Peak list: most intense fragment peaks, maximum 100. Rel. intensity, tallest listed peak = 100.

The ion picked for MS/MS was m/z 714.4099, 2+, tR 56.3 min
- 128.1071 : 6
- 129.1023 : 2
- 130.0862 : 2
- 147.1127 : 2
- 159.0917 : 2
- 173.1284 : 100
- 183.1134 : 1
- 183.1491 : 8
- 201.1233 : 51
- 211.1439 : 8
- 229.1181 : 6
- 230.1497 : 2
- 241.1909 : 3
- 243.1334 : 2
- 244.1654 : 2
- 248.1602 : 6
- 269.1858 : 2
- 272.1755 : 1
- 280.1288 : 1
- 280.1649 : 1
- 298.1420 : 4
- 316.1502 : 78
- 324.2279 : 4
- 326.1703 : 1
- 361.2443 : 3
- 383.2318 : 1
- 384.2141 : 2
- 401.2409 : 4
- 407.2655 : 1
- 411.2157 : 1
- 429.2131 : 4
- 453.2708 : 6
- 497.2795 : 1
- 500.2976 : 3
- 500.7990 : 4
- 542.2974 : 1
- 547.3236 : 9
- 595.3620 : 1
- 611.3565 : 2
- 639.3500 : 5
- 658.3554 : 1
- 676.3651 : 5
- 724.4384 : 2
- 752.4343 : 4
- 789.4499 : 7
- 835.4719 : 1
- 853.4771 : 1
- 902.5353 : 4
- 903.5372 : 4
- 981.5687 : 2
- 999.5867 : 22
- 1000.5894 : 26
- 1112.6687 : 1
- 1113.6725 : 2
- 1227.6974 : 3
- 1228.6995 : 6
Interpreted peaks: 147.1127 y1; 248.1602 y2; 361.2443 y3; 547.3236 y4; 676.3651 y5; 789.4499 y6; 902.5353 y7; 999.5867 y8; 500.2976 y8++; 1112.6687 y9; 1227.6974 y10; 201.1233 b2; 316.1502 b3; 129.1023 y1-H2O; 130.0862 y1-NH3; 230.1497 y2-H2O; 658.3554 y5-H2O; 981.5687 y8-H2O; 183.1134 b2-H2O; 298.1420 b3-H2O; 173.1284 a2; 183.1491 int(LP-CO); 211.1439 int(LP); 229.1181 int(ID); 243.1334 int(LE); 324.2279 int(LPL); 326.1703 int(DLP); 429.2131 int(LEW); 453.2708 int(PLLE); 542.2974 int(LLEW); 639.3500 int(PLLEW); 752.4343 int(PLLEWL); 159.0917 Imm-W; 903.5372 y7 isotope; 1000.5894 y8 isotope; 1113.6725 y9 isotope
Leading candidate: SIDLPLLEWLTK - very strong, 99%
Mods: none; Mass error: -1.3 ppm; Explained intensity: 90%; Protein: Guanine deaminase (GDA, Q9Y2T3); Residues: 94-105; Taxon: Homo sapiens; Neutral mass: 1426.805 Da; Order not shown by the fragments: S1-I2

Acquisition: The sample under study is from Homo sapiens. Method used for fragmentation: HCD.